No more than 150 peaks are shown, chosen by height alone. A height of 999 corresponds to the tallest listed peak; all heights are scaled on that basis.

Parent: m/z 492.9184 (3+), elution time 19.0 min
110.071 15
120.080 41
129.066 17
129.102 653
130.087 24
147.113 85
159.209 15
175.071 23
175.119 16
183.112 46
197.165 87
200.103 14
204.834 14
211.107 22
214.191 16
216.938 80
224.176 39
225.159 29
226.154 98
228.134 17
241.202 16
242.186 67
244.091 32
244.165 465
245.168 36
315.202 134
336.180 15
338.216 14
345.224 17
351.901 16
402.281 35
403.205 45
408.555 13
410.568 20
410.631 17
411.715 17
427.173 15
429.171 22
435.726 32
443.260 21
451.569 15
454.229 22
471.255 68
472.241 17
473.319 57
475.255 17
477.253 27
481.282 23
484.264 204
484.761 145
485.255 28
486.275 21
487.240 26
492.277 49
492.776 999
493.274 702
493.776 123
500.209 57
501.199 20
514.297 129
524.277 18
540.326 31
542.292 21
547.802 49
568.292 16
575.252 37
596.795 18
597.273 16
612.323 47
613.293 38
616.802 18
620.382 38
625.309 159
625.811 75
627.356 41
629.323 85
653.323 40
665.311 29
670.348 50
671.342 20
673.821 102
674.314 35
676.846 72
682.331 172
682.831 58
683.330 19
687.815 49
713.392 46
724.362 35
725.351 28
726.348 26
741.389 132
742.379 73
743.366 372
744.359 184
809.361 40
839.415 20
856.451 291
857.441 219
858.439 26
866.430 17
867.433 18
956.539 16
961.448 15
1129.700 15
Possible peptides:
- LNGNLRPHGDNNR (probable)
Mods: none | Molecular formula: C59H97N25O20 | Error: -0.5 ppm | Share of listed intensity explained: 11% | Bonds covered: 7 of 12 | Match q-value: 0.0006 | From protein: Transcriptional repressor p66-beta (Gatad2b, Q8VHR5) | Residues: 79-91 | Measured neutral mass: 1475.733 Da
Assigned peaks:
175.119,y1 +R
403.205,y3 +NN
575.252,y5 +GD
809.361,y7 +PH
596.795,y10++ +NLR
625.309,y11++ +G
682.331,y12++ +N
228.134,b2 +LN
501.199,y4-NH3
616.802,y11-NH3++
673.821,y12-NH3++
211.107,b2-NH3
471.255,b9-H2O++
487.240,prec-NH3+++
110.071,imm. H
625.811,y11++ isotope
682.831,y12++ isotope
683.330,y12++ 2nd isotope
Apparently also in the isolation window: KLNDAQAPK, 2+, precursor 492.78. Ions: y1 147.113, b2 242.186, y2 244.165, y3 315.202, y4 443.260, y5 514.297, b5 542.292, y6 629.323, b6 670.348, b7 741.389, y7 743.366, y8 856.451

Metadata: Material from Mus musculus was analysed. For digestion, trypsin was used. Acquired on Q Exactive HF-X with HCD.